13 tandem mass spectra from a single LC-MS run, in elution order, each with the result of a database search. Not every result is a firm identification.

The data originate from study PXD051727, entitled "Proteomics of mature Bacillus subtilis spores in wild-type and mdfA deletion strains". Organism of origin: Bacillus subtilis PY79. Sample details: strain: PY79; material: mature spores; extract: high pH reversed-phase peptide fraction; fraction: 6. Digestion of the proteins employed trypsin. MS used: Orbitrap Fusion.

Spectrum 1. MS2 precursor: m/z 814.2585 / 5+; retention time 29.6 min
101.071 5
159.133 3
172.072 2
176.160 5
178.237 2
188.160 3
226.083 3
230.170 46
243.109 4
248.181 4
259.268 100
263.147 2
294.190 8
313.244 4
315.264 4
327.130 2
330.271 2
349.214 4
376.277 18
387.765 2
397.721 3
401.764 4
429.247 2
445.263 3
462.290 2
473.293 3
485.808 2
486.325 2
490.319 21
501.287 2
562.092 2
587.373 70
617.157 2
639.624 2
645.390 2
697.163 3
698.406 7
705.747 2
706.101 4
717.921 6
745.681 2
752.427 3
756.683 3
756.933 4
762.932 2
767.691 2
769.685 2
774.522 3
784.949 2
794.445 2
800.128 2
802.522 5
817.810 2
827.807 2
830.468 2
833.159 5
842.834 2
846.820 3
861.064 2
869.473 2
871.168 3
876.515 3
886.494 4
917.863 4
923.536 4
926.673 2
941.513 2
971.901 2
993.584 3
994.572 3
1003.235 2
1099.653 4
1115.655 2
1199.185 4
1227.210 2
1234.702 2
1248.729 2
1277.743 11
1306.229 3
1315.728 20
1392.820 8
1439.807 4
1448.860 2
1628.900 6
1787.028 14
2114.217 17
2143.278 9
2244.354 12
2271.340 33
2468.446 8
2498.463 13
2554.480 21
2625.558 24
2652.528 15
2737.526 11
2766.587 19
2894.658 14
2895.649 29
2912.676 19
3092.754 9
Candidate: (tmt)-SQK(tmt)PAETN(deam)K(tmt)NK(tmt)QPQGVNQQSAGNQPNK(tmt)
Posterior probability: 0.60
Other candidates: (tmt)-SQK(tmt)PAETNK(tmt)N(deam)K(tmt)QPQGVNQQSAGNQPNK(tmt) - 0.15
Identified fragments, taking the likeliest candidate:
immonium Q	101.071
whole tag	230.170
int AGN	243.109
y3^2	294.190
y1	376.277
b3^2	401.764
b2	445.263
y2-NH3	473.293
b5^2	485.808
y2	490.319
y3	587.373
y4-NH3	698.406
a3	774.522
b3	802.522
b14^3	833.159
y6-NH3	869.473
y6	886.494
b6	1099.653
b15^2	1277.743
b8	1315.728
b18-NH3^2	1439.807
b10	1787.028
b15	2554.480
b18	2895.649
b20-H2O	3092.754

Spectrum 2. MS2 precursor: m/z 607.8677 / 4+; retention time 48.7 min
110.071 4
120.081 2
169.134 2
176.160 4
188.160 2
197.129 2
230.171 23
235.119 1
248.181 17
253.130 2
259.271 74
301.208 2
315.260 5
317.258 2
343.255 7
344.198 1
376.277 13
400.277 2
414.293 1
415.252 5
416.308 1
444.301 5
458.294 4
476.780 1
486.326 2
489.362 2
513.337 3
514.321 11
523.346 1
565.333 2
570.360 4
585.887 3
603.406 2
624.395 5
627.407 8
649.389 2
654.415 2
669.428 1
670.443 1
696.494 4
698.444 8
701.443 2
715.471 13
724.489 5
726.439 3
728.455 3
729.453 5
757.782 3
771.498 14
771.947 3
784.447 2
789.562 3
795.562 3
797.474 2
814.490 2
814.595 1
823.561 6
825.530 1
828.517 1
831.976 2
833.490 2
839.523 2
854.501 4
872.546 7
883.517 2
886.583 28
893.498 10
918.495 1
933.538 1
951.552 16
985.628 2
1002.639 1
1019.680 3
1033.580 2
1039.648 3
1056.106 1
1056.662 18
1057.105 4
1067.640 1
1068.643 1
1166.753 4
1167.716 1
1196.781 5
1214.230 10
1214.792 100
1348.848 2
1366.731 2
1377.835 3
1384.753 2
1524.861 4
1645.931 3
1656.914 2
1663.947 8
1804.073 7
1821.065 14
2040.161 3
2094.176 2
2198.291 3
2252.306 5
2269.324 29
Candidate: (tmt)-AIK(tmt)DQYK(tmt)PGDTFK(tmt) with an M+1 precursor
Posterior probability: 0.90
Identified fragments:
immonium F	120.081
whole tag	230.171
b1	301.208
y1	376.277
b2	414.293
y2	523.346
y3	624.395
b4	886.583
y6	893.498
prec^2	1214.230
y9-NH3	1524.861
y10	1656.914
b10	1804.073

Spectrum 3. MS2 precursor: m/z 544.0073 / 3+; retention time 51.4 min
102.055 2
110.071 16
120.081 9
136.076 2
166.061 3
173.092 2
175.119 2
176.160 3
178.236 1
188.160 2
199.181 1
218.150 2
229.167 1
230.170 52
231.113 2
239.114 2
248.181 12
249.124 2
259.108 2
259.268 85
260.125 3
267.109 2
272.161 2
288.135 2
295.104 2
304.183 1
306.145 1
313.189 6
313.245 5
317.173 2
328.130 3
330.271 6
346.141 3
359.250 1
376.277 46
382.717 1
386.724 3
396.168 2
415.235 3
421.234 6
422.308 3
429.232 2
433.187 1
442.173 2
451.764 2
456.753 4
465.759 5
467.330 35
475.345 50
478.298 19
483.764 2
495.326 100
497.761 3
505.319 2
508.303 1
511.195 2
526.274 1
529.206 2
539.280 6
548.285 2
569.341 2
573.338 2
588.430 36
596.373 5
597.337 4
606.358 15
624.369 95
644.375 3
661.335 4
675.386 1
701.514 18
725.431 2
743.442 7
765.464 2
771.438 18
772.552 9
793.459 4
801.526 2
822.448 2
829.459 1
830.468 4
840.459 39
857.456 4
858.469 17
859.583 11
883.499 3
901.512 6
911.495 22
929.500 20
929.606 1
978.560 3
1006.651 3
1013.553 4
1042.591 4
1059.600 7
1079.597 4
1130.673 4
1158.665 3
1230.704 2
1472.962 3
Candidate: K(tmt)HEFSALLVK(tmt)
Posterior probability: 0.98
Identified fragments:
immonium E	102.055
immonium H	110.071
immonium F	120.081
whole tag	230.170
int HE-CO	239.114
int HE	267.109
int SAL	272.161
int FSA-H2O	288.135
int FSA	306.145
a1	330.271
y1-NH3	359.250
y1	376.277
a2	467.330
y2	475.345
b2-NH3	478.298
b2	495.326
b8-H2O^2	569.341
y3	588.430
a3	596.373
b3-H2O	606.358
b3	624.369
y4	701.514
a4	743.442
b4	771.438
y5	772.552
b5-H2O	840.459
b5	858.469
y6	859.583
a6	901.512
b6-H2O	911.495
b6	929.500
y7	1006.651
b7	1042.591

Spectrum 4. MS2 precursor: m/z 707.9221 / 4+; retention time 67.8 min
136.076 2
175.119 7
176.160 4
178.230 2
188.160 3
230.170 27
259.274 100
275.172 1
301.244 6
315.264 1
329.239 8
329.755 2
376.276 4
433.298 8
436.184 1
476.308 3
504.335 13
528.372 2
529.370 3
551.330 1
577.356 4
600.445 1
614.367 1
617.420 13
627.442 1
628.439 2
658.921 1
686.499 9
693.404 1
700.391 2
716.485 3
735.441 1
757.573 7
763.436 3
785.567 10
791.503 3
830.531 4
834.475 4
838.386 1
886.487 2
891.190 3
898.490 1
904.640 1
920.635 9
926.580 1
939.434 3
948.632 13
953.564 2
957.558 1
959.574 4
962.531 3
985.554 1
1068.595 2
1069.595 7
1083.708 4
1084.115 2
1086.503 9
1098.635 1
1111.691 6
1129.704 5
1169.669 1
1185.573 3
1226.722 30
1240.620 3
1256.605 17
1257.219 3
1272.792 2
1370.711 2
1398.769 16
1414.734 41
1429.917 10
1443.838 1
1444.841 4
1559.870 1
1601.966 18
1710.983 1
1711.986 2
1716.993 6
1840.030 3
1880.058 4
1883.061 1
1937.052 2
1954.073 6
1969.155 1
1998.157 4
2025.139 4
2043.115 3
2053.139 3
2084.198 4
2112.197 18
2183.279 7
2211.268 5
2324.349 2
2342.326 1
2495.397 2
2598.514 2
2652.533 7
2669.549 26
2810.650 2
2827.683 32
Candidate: (tmt)-VK(tmt)VYYN(deam)GDIK(tmt)ENVLAGK(tmt) with an M+1 precursor
Posterior probability: 0.90
Identified fragments:
immonium Y	136.076
whole tag	230.170
a1	301.244
b1	329.239
y1	376.276
y2	433.298
y3	504.335
y4	617.420
y8^2	658.921
b2	686.499
y5	716.485
a3	757.573
b3	785.567
y6	830.531
a4	920.635
b4	948.632
y7	959.574
b5	1111.691
b6	1226.722
b8	1398.769
y9	1429.917
y11	1601.966
y12	1716.993
y13	1880.058
b11	1998.157
y14	2043.115
a12	2084.198
b12	2112.197
a13	2183.279
b13	2211.268
b14	2324.349
prec	2827.683

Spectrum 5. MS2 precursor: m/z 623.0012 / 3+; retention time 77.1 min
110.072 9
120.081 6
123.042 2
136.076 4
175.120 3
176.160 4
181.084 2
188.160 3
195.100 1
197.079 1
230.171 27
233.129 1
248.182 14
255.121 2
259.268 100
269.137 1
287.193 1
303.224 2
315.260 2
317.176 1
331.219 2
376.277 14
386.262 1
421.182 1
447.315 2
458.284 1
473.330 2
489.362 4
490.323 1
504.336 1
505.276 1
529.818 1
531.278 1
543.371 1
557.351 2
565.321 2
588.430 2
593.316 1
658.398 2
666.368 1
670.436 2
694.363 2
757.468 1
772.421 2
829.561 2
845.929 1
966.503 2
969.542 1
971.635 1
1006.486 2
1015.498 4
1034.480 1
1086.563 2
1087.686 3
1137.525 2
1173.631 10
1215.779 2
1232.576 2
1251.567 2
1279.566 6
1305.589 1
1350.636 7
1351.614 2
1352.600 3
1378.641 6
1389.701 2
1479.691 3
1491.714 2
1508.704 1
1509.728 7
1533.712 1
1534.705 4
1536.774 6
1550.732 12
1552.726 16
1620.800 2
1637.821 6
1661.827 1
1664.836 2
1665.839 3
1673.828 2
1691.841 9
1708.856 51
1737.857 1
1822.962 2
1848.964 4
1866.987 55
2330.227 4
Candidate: none found

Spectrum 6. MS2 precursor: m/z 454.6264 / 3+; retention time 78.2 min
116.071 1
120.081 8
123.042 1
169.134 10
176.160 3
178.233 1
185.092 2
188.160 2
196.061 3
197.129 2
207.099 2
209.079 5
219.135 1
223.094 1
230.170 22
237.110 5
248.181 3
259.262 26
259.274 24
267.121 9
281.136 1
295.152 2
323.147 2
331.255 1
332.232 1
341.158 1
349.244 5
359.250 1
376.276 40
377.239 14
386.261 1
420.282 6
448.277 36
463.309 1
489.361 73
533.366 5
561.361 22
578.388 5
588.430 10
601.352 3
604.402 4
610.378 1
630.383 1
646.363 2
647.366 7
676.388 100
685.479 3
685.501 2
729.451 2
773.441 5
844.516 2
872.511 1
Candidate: (tmt)-FALDPVLK(tmt) with an M+1 precursor
Posterior probability: 0.99
Identified fragments:
immonium F	120.081
int PV-CO	169.134
int PV	197.129
whole tag	230.170
a1	349.244
y1-NH3	359.250
y1	376.276
b1	377.239
a2	420.282
b2	448.277
y2	489.361
a3	533.366
b3	561.361
y3	588.430
b4	676.388
y4	685.479
b5	773.441
a6	844.516
b6	872.511

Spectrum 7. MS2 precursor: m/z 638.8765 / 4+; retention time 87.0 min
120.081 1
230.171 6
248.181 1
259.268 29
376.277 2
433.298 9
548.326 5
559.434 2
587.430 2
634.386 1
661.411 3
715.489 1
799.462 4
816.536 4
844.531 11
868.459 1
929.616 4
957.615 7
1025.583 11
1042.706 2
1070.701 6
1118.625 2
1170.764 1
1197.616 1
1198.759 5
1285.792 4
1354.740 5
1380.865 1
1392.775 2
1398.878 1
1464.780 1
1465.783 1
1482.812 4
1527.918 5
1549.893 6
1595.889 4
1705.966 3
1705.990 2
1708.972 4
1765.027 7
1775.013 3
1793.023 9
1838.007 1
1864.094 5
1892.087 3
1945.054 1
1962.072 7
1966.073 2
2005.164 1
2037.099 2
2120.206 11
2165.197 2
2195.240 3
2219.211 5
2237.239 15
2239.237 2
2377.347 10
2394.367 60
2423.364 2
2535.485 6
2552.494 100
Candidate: (tmt)-K(tmt)QELLQSLEVGSVLDGK(tmt) with a sodium ion in place of a proton (+21.982 Da) (unlocalised)
Posterior probability: 0.90
Identified fragments:
whole tag	230.171
y1	376.277
y2	433.298
y3	548.326
a1	559.434
b1	587.430
y4	661.411
b2	715.489
a3	816.536
b3	844.531
a4	929.616
b4	957.615
a5	1042.706
b5	1070.701
a6	1170.764
b6	1198.759
b7	1285.792
y11	1354.740
b8-H2O	1380.865
b8	1398.878
y12-H2O	1464.780
y12-NH3	1465.783
y12	1482.812
b9	1549.893
y13	1595.889
b11	1705.990
y14	1708.972
a12	1765.027
b12-H2O	1775.013
b12	1793.023
y15	1838.007
a13	1864.094
b13	1892.087
y16	1966.073
b14	2005.164
b15	2120.206
prec	2552.494

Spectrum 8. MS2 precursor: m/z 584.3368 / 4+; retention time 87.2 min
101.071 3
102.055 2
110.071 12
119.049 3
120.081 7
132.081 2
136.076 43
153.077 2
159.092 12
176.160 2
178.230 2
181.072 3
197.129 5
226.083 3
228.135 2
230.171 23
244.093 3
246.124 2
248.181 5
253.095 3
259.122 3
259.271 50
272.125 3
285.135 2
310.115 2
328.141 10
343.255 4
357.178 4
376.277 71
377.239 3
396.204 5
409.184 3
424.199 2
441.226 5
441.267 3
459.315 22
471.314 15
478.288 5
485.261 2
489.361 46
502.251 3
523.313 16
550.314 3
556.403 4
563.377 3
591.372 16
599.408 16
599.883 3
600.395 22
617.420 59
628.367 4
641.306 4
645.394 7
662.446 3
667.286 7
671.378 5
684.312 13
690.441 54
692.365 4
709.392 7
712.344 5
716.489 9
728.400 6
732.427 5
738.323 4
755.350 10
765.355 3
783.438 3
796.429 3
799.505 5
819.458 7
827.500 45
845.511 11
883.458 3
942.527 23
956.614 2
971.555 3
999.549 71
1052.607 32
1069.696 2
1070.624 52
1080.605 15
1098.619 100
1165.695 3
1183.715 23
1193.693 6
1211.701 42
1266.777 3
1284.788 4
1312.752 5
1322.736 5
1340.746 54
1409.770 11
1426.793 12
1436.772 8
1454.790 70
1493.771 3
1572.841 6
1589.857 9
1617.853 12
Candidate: (tmt)-FTLVHN(deam)GVIENYVQLK(tmt) with an M+1 precursor
Posterior probability: 0.90
Identified fragments:
immonium Q	101.071
immonium E	102.055
immonium H	110.071
immonium F	120.081
immonium Y	136.076
int EN-H2O	226.083
int VQ	228.135
whole tag	230.171
int EN	244.093
int HN(deam)	253.095
int N(deam)GV	272.125
int HN(deam)G	310.115
int IEN	357.178
y1	376.277
b1	377.239
int VHN(deam)G	409.184
b2	478.288
y2	489.361
a3	563.377
b3	591.372
y3-H2O	599.408
y3-NH3	600.395
y3	617.420
a4	662.446
b4	690.441
y4	716.489
a5	799.505
b5	827.500
b6	942.527
a7	971.555
b7	999.549
a8	1070.624
b8-H2O	1080.605
b8	1098.619
a9	1183.715
b9-H2O	1193.693
b9	1211.701
a10	1312.752
b10-H2O	1322.736
b10	1340.746
a11	1426.793
b11-H2O	1436.772
b11	1454.790
a12	1589.857
b12	1617.853

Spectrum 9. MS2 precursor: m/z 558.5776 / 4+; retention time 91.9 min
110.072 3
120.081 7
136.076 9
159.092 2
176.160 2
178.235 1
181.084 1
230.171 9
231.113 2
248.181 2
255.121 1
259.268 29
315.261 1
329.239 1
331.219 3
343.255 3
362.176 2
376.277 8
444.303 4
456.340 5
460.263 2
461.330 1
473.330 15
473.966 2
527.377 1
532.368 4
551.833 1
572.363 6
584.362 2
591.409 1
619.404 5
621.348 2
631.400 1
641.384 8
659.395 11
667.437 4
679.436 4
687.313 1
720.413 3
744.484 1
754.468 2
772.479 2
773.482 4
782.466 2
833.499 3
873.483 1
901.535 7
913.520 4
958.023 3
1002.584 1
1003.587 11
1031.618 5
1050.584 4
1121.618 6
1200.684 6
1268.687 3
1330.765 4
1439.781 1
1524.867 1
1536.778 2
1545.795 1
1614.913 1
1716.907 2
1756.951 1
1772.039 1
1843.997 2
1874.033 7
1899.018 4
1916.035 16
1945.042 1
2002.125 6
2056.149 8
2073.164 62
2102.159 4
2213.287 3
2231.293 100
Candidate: no peptide assigned

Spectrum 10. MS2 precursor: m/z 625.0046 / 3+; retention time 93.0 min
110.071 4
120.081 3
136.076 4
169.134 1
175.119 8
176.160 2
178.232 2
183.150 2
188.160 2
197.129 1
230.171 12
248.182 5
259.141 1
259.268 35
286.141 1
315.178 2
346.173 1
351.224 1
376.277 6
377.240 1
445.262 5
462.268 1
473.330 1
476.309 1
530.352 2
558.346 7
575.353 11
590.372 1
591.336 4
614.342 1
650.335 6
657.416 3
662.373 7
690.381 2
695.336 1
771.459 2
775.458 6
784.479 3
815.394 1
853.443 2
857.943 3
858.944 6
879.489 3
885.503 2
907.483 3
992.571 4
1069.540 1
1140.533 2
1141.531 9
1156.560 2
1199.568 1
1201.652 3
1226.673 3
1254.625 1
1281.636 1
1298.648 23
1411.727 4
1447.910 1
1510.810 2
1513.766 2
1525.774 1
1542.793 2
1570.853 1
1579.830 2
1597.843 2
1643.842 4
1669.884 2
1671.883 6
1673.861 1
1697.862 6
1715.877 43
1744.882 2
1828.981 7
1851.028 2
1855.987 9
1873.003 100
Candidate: unidentified

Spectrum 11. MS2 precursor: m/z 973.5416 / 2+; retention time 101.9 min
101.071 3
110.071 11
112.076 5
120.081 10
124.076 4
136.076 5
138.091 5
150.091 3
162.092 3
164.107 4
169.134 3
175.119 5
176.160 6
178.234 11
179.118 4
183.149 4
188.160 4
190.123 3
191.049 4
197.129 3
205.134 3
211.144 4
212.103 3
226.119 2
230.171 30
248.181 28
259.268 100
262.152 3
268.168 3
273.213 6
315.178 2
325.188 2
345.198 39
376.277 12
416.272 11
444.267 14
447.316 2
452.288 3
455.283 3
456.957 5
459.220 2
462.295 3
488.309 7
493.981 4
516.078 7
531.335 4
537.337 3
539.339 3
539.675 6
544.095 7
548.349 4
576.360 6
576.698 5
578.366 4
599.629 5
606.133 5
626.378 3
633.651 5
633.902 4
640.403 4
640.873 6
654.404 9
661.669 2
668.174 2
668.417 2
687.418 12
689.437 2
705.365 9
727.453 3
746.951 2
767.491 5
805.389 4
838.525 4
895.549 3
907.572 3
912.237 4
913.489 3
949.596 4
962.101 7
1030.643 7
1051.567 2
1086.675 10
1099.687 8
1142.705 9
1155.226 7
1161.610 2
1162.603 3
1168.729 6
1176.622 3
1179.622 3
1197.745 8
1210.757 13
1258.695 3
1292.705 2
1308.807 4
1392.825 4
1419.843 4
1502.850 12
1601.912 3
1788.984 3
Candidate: (tmt)-DVPLLQFTDITQ(deam)IGR
Posterior probability: 0.65
Other candidates: (tmt)-DVPLLQ(deam)FTDITQIGR - 0.15
These differ only in where the modification sits.
Identified fragments, taking the likeliest candidate:
immonium Q	101.071
immonium F	120.081
y1	175.119
whole tag	230.171
b1	345.198
a2	416.272
b2	444.267
b4	654.404
b5	767.491
b6	895.549
y9	1051.567
y10-H2O	1161.610
y10-NH3	1162.603
y10	1179.622
b9	1258.695
y11	1292.705
y13	1502.850
y14	1601.912

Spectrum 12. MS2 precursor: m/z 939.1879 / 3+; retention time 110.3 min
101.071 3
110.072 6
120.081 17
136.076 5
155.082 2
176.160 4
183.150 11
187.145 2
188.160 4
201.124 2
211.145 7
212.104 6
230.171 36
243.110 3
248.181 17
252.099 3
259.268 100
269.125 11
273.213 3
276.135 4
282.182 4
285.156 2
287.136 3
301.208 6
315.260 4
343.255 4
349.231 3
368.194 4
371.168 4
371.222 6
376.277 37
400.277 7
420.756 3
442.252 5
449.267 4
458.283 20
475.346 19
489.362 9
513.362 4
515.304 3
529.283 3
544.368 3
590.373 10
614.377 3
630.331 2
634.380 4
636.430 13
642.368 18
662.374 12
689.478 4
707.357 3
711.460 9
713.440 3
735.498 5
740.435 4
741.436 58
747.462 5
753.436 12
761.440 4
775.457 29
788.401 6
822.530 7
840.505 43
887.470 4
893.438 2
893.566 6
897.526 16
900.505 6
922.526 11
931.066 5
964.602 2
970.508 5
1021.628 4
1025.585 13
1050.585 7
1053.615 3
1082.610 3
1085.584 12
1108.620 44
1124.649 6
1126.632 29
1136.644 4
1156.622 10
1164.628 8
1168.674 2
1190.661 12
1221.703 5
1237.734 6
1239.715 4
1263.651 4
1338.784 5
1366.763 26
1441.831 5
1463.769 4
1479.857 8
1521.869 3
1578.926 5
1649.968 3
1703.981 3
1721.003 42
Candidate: (tmt)-LN(deam)GFIFQNVSLSENGAASVFIK(tmt) with an M+1 precursor
Posterior probability: 0.50
Other candidates: (tmt)-LN(deam)GFIFQNVSLSEN(deam)GAASVFIK(tmt) - 0.40
Either deamidation, or the instrument picked a heavier isotope.
Identified fragments, taking the likeliest candidate:
immonium Q	101.071
immonium F	120.081
whole tag	230.171
a1	315.260
b1	343.255
y1	376.277
b2	458.283
y2	489.362
b3	515.304
a4	634.380
y3	636.430
b4	662.374
y4	735.498
a5	747.462
b5	775.457
y5	822.530
y6	893.566
b6	922.526
y7	964.602
y8	1021.628
b7	1050.585
b8	1164.628

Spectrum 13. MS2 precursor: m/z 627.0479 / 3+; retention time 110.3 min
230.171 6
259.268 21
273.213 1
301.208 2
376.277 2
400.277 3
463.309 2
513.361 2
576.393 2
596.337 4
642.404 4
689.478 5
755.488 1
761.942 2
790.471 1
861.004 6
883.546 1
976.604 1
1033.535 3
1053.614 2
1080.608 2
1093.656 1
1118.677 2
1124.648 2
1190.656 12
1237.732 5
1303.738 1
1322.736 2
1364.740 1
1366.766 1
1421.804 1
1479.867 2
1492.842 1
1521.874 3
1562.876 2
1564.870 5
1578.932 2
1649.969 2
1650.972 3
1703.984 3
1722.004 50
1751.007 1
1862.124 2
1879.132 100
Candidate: (tmt)-AVLELAGVADILSK(tmt) with a sodium ion in place of a proton (+21.982 Da) (unlocalised)
Posterior probability: 0.90
Identified fragments:
whole tag	230.171
a1	273.213
b1	301.208
y1	376.277
b2	400.277
y2	463.309
b3	513.361
y3	576.393
b4	642.404
y4	689.478
b5	755.488
b7	883.546
y8	1053.614
y9	1124.648
b10	1190.656
y10	1237.732
b11	1303.738
y12	1479.867
y13	1578.932
prec	1879.132